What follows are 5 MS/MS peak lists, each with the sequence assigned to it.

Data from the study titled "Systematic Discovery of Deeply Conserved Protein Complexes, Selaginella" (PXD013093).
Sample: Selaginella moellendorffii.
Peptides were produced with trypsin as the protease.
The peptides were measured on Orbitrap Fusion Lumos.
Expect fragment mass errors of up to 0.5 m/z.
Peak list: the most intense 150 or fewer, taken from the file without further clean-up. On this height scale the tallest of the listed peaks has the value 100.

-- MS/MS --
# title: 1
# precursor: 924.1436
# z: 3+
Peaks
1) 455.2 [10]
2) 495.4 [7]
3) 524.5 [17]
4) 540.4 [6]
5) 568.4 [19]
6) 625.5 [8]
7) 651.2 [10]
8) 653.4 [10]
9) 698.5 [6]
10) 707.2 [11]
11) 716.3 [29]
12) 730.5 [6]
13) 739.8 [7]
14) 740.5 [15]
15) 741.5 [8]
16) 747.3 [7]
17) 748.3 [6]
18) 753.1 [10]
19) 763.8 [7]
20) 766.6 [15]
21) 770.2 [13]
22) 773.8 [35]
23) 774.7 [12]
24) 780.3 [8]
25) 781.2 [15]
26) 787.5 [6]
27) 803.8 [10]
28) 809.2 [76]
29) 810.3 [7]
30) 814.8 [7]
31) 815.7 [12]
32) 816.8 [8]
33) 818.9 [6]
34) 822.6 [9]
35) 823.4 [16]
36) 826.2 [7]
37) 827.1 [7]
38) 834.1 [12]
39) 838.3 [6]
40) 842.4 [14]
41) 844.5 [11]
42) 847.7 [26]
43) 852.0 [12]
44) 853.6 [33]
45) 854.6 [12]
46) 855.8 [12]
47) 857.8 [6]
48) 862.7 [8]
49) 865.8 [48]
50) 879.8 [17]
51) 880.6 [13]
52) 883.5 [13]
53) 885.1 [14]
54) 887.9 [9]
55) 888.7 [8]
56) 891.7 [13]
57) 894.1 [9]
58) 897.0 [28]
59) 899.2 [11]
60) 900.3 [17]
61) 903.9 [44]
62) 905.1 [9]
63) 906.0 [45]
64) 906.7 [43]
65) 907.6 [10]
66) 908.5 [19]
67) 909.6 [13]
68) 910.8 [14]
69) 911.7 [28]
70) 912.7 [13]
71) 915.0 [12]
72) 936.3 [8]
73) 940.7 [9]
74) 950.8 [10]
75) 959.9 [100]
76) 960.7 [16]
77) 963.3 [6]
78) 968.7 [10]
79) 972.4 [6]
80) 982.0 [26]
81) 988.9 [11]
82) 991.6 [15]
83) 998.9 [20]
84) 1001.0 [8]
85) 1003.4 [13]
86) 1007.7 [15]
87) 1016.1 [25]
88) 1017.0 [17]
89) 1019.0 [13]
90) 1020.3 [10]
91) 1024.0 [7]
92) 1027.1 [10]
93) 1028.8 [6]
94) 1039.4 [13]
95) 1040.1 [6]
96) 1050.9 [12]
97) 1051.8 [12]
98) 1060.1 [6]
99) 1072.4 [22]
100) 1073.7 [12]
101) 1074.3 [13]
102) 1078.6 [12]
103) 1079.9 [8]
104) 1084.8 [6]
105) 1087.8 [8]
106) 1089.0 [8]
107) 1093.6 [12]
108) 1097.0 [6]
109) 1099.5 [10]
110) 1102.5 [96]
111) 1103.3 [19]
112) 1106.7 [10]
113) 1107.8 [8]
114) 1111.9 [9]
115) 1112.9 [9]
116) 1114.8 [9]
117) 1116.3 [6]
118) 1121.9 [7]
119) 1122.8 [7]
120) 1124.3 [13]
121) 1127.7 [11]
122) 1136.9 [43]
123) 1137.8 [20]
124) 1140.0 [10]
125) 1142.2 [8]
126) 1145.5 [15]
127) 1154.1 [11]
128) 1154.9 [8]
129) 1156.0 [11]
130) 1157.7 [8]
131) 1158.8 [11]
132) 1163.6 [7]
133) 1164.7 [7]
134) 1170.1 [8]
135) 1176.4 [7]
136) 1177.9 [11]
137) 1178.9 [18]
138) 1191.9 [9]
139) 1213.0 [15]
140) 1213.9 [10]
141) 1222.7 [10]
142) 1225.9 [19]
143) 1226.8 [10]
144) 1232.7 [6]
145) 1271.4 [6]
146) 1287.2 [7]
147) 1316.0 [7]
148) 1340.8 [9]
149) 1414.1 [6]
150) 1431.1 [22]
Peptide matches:
1. (pyro)-QLDDLGDISTLADPGVVAQLIEFTEK: 0.99
PTMs: cyclisation to pyroglutamate on the N-terminus; Chemical formula: C123H196N28O44; Calculated monoisotopic mass: 2769.3960 Da; Cleavages seen: 16 of 25; Source protein: Acetyl-coenzyme A synthetase (SELMODRAFT_178197, D8SA41); Stretches of unproven order: Q1-D4, P14-V16, V17-A18, F23-K26
Fragment matches: 524.5: y4; 568.4: b5; 625.5: b6; 653.4: y5; 716.3: y13^2; 740.5: b7; 741.5: b7 iso1; 766.6: y6; 773.8: y14^2; 809.2: y15^2; 853.6: b8; 854.6: b8 iso1; 862.7: y7-17; 865.8: y16^2; 879.8: y7; 940.7: b9; 959.9: y18^2; 1003.4: b20^2; 1007.7: y8; 1102.5: y21^2; 1124.3: b22^2; 1136.9: b11-18; 1137.8: b11-18 iso1; 1158.8: y22^2; 1177.9: y10; 1225.9: b12; 1226.8: b12 iso1; 1316.0: y12-18; 1340.8: b13; 1431.1: y13

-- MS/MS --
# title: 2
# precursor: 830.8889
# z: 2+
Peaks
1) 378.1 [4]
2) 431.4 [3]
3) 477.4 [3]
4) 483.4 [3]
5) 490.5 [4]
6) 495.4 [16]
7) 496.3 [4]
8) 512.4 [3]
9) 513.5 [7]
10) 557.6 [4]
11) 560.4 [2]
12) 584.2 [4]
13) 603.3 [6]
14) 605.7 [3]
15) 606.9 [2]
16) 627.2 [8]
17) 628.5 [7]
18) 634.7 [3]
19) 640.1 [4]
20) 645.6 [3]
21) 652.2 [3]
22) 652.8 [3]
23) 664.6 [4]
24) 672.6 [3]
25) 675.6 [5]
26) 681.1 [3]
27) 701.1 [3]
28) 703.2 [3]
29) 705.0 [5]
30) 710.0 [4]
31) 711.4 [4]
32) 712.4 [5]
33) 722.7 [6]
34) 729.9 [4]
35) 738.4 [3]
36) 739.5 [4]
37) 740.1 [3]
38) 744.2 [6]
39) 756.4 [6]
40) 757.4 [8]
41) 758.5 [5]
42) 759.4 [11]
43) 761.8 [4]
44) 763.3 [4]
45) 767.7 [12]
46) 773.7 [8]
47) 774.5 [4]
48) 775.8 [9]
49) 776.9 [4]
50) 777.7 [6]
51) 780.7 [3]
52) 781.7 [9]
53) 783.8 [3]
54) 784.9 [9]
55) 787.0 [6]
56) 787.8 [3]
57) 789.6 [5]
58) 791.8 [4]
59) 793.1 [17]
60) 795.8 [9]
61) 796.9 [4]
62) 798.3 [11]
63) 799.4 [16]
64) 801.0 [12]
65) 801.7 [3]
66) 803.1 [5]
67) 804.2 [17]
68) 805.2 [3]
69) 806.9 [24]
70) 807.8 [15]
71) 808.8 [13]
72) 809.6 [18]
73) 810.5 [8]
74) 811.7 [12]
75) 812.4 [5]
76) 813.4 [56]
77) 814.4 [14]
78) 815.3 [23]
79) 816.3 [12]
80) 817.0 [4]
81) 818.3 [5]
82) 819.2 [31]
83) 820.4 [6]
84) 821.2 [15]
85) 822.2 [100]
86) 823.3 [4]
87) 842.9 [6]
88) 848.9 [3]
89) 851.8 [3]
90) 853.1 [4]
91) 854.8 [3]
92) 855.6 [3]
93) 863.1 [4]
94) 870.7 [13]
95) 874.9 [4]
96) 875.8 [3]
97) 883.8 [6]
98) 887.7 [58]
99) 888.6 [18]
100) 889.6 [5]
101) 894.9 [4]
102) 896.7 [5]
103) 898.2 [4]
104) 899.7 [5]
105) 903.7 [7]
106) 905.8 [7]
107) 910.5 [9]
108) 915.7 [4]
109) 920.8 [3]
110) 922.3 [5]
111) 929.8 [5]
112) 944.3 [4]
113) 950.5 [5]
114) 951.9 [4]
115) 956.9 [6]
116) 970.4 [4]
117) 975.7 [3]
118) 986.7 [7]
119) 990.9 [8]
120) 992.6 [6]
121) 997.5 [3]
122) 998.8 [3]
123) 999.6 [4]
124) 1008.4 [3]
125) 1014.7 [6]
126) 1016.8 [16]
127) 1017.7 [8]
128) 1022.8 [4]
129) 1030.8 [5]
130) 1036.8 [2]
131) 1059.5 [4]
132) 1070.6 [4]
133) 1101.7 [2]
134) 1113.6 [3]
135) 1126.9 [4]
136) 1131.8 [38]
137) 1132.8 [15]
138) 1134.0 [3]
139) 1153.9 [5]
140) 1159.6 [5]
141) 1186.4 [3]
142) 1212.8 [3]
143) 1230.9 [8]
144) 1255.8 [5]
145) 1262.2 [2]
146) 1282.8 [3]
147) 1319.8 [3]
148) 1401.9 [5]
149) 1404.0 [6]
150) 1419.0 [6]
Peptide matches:
1. QNTSVDEPDNATEIK: 0.99
PTMs: none; Chemical formula: C67H109N19O30; Calculated monoisotopic mass: 1659.7588 Da; Cleavages seen: 6 of 14; Source protein: DNA sliding clamp PCNA (SELMODRAFT_233576, D8SBJ8); Stretches of unproven order: Q1-S4, P8-D9, N10-A11, T12-K15
Fragment matches: 431.4: b4; 490.5: y4; 512.4: b5-18; 513.5: b5-17; 628.5: b6-17; 645.6: b6; 675.6: y6; 757.4: b7-17; 758.5: b7-17 iso1; 822.2: p-18^2; 870.7: y8-17; 887.7: y8; 888.6: y8 iso1; 986.7: b9; 1016.8: y9; 1017.7: y9 iso1; 1131.8: y10; 1132.8: y10 iso1; 1212.8: y11-18; 1230.9: y11

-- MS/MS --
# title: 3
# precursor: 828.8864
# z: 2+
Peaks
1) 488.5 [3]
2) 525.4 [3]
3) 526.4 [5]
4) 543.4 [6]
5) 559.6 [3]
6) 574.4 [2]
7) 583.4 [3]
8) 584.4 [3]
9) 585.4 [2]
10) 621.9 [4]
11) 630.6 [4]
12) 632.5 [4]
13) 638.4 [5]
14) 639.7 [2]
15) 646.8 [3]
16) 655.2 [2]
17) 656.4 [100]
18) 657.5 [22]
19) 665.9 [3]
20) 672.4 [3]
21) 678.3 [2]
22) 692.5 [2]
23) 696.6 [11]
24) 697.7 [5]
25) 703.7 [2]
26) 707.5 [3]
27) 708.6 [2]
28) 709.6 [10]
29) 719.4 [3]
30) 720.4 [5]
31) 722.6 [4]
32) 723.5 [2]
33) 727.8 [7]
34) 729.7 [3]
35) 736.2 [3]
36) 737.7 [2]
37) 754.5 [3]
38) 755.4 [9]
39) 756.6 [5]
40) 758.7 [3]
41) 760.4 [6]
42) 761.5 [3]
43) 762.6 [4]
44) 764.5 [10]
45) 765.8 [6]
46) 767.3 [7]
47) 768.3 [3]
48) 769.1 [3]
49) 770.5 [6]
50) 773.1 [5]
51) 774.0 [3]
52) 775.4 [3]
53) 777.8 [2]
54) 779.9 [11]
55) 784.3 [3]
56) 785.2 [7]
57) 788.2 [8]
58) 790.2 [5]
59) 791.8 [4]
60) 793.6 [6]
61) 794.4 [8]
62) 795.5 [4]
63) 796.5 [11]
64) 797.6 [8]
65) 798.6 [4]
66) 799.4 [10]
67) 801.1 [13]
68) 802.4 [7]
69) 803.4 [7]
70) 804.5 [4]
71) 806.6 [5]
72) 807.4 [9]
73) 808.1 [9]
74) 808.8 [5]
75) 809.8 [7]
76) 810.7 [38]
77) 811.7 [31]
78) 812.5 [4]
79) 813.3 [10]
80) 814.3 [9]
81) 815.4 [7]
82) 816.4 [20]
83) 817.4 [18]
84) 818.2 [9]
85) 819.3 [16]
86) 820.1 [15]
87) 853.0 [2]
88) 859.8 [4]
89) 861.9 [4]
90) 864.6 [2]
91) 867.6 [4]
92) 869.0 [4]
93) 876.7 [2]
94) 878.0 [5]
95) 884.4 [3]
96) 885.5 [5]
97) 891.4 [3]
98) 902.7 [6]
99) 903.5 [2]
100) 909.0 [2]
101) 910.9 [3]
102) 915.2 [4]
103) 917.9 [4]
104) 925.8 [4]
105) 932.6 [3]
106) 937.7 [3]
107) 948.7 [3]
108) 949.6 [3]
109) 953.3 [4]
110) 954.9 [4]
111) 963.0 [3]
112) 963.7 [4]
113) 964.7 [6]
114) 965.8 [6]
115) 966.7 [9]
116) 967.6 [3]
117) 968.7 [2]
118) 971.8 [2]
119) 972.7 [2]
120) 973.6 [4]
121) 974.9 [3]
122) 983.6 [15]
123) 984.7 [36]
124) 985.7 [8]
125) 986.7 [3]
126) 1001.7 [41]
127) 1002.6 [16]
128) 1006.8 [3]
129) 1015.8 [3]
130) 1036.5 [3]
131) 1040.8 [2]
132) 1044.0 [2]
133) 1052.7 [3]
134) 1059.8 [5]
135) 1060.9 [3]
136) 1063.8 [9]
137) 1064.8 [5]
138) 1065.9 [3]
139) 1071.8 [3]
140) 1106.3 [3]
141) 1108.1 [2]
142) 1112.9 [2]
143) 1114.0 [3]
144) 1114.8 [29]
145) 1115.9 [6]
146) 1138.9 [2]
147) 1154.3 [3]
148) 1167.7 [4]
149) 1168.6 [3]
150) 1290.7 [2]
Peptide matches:
1. SVNNQPDFVPPGDDR: 0.95
PTMs: none; Chemical formula: C70H105N21O26; Calculated monoisotopic mass: 1655.7540 Da; Cleavages seen: 2 of 14; Source protein: ATP-dependent 6-phosphofructokinase (PFK, D8QW81); Stretches of unproven order: S1-Q5, P6-V9, P10-R15
Fragment matches: 525.4: b5-18; 543.4: b5; 656.4: y6; 657.5: y6 iso1; 755.4: y7 or b7; 983.6: b9-18; 1001.7: b9; 1002.6: b9 iso1; 1114.8: y10; 1115.9: y10 iso1

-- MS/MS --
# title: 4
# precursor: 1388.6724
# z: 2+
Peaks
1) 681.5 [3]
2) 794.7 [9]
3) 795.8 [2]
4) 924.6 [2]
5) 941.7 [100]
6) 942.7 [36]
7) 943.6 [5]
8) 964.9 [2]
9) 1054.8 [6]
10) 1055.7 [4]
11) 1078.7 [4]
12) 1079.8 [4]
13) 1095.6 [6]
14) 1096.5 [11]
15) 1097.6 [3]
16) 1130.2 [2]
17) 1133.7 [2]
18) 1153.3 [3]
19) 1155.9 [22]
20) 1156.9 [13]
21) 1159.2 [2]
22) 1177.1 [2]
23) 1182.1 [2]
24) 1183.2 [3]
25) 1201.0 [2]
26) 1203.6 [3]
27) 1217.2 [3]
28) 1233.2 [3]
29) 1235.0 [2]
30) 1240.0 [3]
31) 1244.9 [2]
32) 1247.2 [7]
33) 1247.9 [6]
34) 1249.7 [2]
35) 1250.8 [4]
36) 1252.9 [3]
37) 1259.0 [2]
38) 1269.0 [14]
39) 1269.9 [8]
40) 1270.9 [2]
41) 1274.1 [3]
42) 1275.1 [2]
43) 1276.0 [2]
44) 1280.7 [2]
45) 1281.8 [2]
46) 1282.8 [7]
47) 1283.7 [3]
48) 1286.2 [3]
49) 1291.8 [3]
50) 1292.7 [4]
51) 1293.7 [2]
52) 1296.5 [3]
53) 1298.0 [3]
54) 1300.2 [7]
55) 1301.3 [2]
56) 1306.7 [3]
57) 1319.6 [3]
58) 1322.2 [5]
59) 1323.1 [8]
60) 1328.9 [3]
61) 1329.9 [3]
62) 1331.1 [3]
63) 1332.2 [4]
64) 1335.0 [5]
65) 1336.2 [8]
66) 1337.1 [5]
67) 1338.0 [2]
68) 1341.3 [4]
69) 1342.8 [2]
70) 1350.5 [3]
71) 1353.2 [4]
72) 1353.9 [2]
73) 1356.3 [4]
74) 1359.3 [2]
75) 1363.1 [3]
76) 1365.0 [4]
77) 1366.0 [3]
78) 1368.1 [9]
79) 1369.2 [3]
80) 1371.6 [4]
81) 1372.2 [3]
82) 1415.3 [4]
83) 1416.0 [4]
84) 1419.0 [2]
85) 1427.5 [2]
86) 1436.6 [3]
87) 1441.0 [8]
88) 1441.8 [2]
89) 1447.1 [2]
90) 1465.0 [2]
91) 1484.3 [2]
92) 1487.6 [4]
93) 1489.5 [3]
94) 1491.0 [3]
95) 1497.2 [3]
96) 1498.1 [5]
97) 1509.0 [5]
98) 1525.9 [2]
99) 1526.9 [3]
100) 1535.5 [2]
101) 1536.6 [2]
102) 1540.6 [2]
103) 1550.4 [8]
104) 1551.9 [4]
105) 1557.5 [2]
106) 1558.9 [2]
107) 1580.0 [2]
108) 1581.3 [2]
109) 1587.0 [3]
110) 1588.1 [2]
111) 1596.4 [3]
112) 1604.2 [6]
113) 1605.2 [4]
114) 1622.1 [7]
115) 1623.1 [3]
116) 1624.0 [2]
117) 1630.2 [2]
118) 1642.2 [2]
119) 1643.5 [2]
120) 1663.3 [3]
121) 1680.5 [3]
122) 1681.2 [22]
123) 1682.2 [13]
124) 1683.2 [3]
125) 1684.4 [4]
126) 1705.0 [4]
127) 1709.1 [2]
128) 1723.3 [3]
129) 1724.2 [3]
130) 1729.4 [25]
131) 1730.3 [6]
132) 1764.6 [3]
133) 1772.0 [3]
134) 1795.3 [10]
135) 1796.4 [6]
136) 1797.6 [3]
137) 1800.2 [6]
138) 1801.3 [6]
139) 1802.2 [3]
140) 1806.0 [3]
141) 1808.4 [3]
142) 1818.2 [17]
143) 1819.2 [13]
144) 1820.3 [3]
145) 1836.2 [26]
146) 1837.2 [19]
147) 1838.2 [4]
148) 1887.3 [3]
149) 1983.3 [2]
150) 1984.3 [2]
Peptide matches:
1. EIETFM(ox)SQNPSEVITIFIEDYVR: 0.99
PTMs: oxidation on M6; Chemical formula: C124H190N28O42S; Calculated monoisotopic mass: 2775.3313 Da; Cleavages seen: 9 of 22; Stretches of unproven order: E1-Q8, P10-E12, E19-R23
Fragment matches: 681.5: y5; 794.7: y6; 795.8: y6 iso1; 941.7: y7; 942.7: y7 iso1; 1054.8: y8; 1055.7: y8 iso1; 1078.7: b9-18; 1096.5: b9; 1097.6: b9 iso1; 1155.9: y9; 1156.9: y9 iso1; 1269.0: y10; 1269.9: y10 iso1; 1368.1: y11; 1369.2: y11 iso1; 1509.0: b13; 1622.1: b14; 1623.1: b14 iso1; 1681.2: y14; 1682.2: y14 iso1; 1795.3: y15; 1796.4: y15 iso1; 1818.2: b16-18; 1819.2: b16-18 iso1; 1836.2: b16; 1837.2: b16 iso1; 1983.3: b17; 1984.3: b17 iso1

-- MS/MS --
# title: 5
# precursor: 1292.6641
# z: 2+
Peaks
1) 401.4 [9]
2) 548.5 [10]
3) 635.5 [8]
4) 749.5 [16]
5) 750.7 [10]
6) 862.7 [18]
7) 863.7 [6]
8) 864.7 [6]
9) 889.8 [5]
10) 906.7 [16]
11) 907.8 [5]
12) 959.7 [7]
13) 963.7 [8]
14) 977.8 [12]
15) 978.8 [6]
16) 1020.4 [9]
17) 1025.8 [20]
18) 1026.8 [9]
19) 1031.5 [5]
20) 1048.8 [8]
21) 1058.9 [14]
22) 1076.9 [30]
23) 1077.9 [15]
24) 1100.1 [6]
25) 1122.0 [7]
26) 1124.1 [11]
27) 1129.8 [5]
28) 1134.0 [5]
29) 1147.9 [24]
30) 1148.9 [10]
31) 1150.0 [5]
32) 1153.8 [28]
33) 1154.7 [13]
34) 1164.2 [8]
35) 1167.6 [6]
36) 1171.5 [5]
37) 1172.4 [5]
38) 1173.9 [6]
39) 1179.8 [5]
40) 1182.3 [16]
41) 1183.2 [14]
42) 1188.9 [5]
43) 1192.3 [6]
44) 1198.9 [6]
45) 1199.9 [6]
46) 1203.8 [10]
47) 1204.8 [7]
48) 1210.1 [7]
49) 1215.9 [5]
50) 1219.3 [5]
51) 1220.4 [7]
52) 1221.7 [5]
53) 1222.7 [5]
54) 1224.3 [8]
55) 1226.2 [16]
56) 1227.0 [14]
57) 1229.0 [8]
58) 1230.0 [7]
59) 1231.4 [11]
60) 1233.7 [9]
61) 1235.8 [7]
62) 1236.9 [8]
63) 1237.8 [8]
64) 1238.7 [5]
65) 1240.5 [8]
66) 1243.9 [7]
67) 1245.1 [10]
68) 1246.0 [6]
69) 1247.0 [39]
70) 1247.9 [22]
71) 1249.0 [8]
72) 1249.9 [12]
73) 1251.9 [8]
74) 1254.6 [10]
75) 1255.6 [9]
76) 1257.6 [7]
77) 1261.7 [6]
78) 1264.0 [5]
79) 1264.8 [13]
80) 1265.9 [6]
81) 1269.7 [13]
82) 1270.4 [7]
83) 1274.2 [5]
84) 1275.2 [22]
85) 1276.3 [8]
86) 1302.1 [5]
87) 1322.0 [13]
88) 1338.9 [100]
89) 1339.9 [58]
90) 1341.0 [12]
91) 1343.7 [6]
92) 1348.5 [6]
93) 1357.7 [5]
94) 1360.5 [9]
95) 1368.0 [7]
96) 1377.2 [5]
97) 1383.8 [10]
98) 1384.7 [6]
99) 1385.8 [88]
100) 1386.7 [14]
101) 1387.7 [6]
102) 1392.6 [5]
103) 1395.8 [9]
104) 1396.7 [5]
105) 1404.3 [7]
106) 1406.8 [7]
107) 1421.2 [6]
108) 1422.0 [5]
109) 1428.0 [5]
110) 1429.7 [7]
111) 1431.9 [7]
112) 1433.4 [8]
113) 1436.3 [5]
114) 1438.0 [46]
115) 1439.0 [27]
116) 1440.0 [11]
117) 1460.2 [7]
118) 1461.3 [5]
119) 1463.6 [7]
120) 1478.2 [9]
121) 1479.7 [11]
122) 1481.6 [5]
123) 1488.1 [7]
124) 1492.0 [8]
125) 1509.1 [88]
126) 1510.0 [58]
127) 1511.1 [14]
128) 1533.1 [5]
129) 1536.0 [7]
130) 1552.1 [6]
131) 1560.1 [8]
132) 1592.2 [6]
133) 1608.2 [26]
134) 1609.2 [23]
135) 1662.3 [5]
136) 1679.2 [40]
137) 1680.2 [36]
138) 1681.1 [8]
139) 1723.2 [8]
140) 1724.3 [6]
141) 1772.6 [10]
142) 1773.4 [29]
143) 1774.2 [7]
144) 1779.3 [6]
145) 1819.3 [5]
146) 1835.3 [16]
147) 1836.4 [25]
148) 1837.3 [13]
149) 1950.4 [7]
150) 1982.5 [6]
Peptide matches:
1. LADFVGFGVAVAVGQQYLNSFPER: 0.99
PTMs: none; Chemical formula: C120H178N30O34; Calculated monoisotopic mass: 2583.3122 Da; Cleavages seen: 14 of 23; Stretches of unproven order: L1-V5, G6-F7, G8-V9, G14-Q15, P22-R24
Fragment matches: 401.4: y3; 548.5: y4; 635.5: y5; 749.5: y6; 750.7: b7; 862.7: y7; 863.7: y7 iso1; 906.7: b9; 907.8: b9 iso1; 959.7: b10-18; 977.8: b10; 978.8: b10 iso1; 1020.4: y19^2; 1025.8: y8; 1026.8: y8 iso1; 1048.8: a11; 1058.9: b11-18; 1076.9: b11; 1077.9: b11 iso1; 1129.8: b12-18; 1147.9: b12; 1148.9: b12 iso1; 1153.8: y9; 1154.7: y9 iso1; 1229.0: b13-18; 1230.0: b13-18 iso1; 1247.0: b13; 1247.9: b13 iso1; 1264.8: y10-17; 1265.9: y10-17 iso1; 1338.9: y11; 1339.9: y11 iso1; 1431.9: b15; 1438.0: y12; 1439.0: y12 iso1; 1492.0: y13-17; 1509.1: y13; 1510.0: y13 iso1; 1560.1: b16; 1608.2: y14; 1609.2: y14 iso1; 1679.2: y15; 1680.2: y15 iso1; 1723.2: b17; 1724.3: b17 iso1; 1819.3: b18-17; 1835.3: y17; 1836.4: b18; 1837.3: b18 iso1